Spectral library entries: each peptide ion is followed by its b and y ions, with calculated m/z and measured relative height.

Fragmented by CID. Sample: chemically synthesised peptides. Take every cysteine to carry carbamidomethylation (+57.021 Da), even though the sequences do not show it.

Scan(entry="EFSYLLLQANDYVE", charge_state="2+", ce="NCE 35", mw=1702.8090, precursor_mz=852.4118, mz_array=[247.129,364.150,410.192,525.219,527.214,639.262,640.298,710.299,753.382,838.358,866.466,951.442,994.524,1064.526,1065.562,1177.610,1179.604,1294.631,1340.673,1457.695,1556.763], intensity_array=[29,29,29,43,29,130,246,638,797,841,638,1000,739,391,406,145,101,174,29,449,188], ion=["y2","b3","y3","y4","b4","y5","b5","y6","b6","y7","b7","y8","b8","y9","b9","y10","b10","b11","y11","b12","b13"])

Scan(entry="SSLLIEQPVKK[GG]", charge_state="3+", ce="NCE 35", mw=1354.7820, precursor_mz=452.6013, mz_array=[175.071,244.663,261.156,288.155,293.190,357.219,389.251,401.239,421.740,478.282,488.319,514.324,534.824,548.324,585.372,591.366,634.882,643.366,713.430,771.425,842.473], intensity_array=[190,30,70,260,480,100,100,320,250,740,120,270,1000,80,960,710,50,170,60,50,30], ion=["b2","y3^2+","y1","b3","y4^2+","y5^2+","y2","b4","y6^2+","y7^2+","y3","b5","y8^2+","b10^2+","y4","y9^2+","y10^2+","b6","y5","b7","y6"])

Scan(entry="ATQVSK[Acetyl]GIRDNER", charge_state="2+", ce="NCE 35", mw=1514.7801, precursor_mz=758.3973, mz_array=[301.151,304.162,329.182,357.693,400.219,401.712,418.204,430.223,487.251,515.275,533.231,558.791,608.326,657.357,671.341,672.355,689.333,714.378,722.879,827.462,859.438,983.563,1098.590,1116.576,1212.633,1341.676], intensity_array=[40,30,30,10,50,20,570,30,20,110,150,50,140,20,40,160,20,60,70,30,30,140,1000,30,70,360], ion=["b3","y2","b6^2+","b7^2+","b4","y6^2+","y3","y7^2+","b5","y8^2+","y4","y9^2+","y10^2+","b6","b12^2+","y11^2+","y5","b7","y12^2+","b8","y7","b9","b10","y9","b11","b12"])

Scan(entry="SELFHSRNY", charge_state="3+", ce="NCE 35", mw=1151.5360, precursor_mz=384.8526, mz_array=[217.082,330.166,338.662,412.196,468.738,486.238,533.259,539.257], intensity_array=[150,20,70,100,1000,10,90,20], ion=["b2","b3","y5^2+","y6^2+","y7^2+","b8^2+","y8^2+","y4"])

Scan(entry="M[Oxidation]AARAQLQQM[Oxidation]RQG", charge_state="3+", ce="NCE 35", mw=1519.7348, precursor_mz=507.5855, mz_array=[219.080,318.150,323.160,360.199,379.703,382.179,438.721,443.732,446.218,581.279,616.320,635.293,645.314,651.838,659.329,687.357,758.398,763.352,876.436,886.456], intensity_array=[95,95,190,143,286,95,190,857,95,190,190,857,333,1000,190,381,238,286,95,95], ion=["b2","y5^2+","b6^2+","y3","b7^2+","y6^2+","y7^2+","b8^2+","b4","b10^2+","y10^2+","y5","b6","y11^2+","b11^2+","y12^2+","b7","y6","y7","b8"])

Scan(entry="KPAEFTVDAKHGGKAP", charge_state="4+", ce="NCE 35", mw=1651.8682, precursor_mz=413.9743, mz_array=[187.108,215.126,226.155,255.817,283.656,287.155,294.159,297.192,315.203,327.182,337.679,347.703,360.865,363.198,372.224,383.222,387.213,426.235,429.246,440.735,444.727,446.898,476.581,489.597,490.270,508.932,513.276,540.793,566.305,573.303,612.822,614.328,669.844,674.351,678.849,694.399,714.367,765.437,773.419], intensity_array=[43,32,53,170,74,21,117,21,138,532,96,106,138,43,21,266,362,85,43,1000,32,21,383,21,915,553,277,234,53,160,21,21,21,192,21,21,21,32,11], ion=["y2","y5^2+","b2","y8^3+","y6^2+","b5^2+","y9^3+","b3","y3","y10^3+","b6^2+","y7^2+","y11^3+","b10^3+","y4","y8^2+","b7^2+","b4","y5","y9^2+","b8^2+","b13^3+","y14^3+","b14^3+","y10^2+","y15^3+","b15^3+","y11^2+","y6","b5","b11^2+","y12^2+","b13^2+","b6","y13^2+","y7","y14^2+","y8","b7"])

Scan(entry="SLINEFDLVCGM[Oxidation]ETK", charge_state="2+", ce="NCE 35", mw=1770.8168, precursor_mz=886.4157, mz_array=[314.207,377.203,420.683,428.250,477.225,524.238,534.739,557.293,581.260,608.273,672.794,704.361,729.816,741.291,786.358,819.388,840.359,932.472,953.443,1031.541,1068.470,1191.571,1215.538,1248.593,1344.581,1395.628,1458.624,1524.671,1625.719], intensity_array=[30,20,20,50,20,50,50,110,300,30,60,80,60,1000,230,150,390,60,190,260,240,100,340,70,100,40,90,50,40], ion=["b3","y3","y7^2+","b4","y8^2+","y4","y9^2+","b5","y5","y10^2+","y11^2+","b6","y12^2+","y6","y13^2+","b7","y7","b8","y8","b9","y9","b10","y10","b11","y11","b12","y12","b13","b14"])

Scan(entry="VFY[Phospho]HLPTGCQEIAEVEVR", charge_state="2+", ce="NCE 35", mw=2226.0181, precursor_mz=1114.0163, mz_array=[403.230,490.174,502.298,627.233,631.341,702.378,740.317,744.362,763.331,800.904,815.462,837.370,863.371,869.433,912.905,938.417,944.505,990.948,995.439,1026.960,1064.482,1072.563,1155.469,1232.594,1283.528,1289.615,1390.663,1412.570,1487.716,1525.655,1596.692,1600.800,1725.734,1824.803,1953.845], intensity_array=[30,20,30,70,30,70,380,20,10,10,40,10,10,120,10,10,30,90,20,10,240,50,10,30,30,50,30,30,1000,80,40,80,60,40,20], ion=["y3","b3","y4","b4","y5","y6","b5","y13^2+","b12^2+","y14^2+","y7","b6","b14^2+","y15^2+","b15^2+","b7","y8","y16^2+","b8","b17^2+","y17^2+","y9","b9","y10","b10","y11","y12","b11","y13","b12","b13","y14","b14","b15","b16"])

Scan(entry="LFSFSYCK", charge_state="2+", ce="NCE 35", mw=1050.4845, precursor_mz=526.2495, mz_array=[261.160,307.143,348.192,469.707,470.207,495.260,557.239,582.292,704.307,791.339,905.386,938.408], intensity_array=[250,30,70,20,70,10,130,10,120,1000,10,50], ion=["b2","y2","b3","y7^2+","y3","b4","y4","b5","y5","y6","b7","y7"])

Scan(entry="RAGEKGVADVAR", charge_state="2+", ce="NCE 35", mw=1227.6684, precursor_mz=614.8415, mz_array=[175.119,228.146,246.156,285.167,345.224,385.219,414.210,442.733,460.251,492.267,501.272,527.786,531.289,536.791,542.305,599.326,630.357,687.378,698.394,769.432,815.473,884.458,983.527,1001.537,1054.564,1072.575], intensity_array=[50,10,20,30,880,30,210,20,40,40,20,40,20,60,80,20,20,110,20,60,210,1000,30,50,170,100], ion=["y1","b2","y2","b3","y3","b8^2+","b4","b9^2+","y4","b10^2+","y10^2+","b11^2+","y5","y11^2+","b5","b6","y6","y7","b7","b8","y8","b9","b10","y10","b11","y11"])

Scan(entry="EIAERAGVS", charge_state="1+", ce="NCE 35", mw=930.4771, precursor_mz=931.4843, mz_array=[443.214,489.278,599.315,618.321,670.352,689.358,727.373,802.442,826.442], intensity_array=[30,400,300,60,100,70,130,700,1000], ion=["b4","y5","b5","y6","b6","y7","b7","y8","b8"])

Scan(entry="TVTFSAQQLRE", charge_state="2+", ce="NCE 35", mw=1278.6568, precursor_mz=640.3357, mz_array=[201.123,302.171,304.162,416.220,417.246,449.239,489.754,536.271,540.278,545.304,566.809,589.812,607.309,673.363,735.367,744.400,831.432,863.426,976.510,978.500,1079.548,1132.611], intensity_array=[40,50,200,20,140,30,40,40,1000,170,610,70,60,160,50,120,250,60,150,140,260,20], ion=["b2","b3","y2","y7^2+","y3","b4","y8^2+","b5","y9^2+","y4","b10^2+","y10^2+","b6","y5","b7","y6","y7","b8","b9","y8","y9","b10"])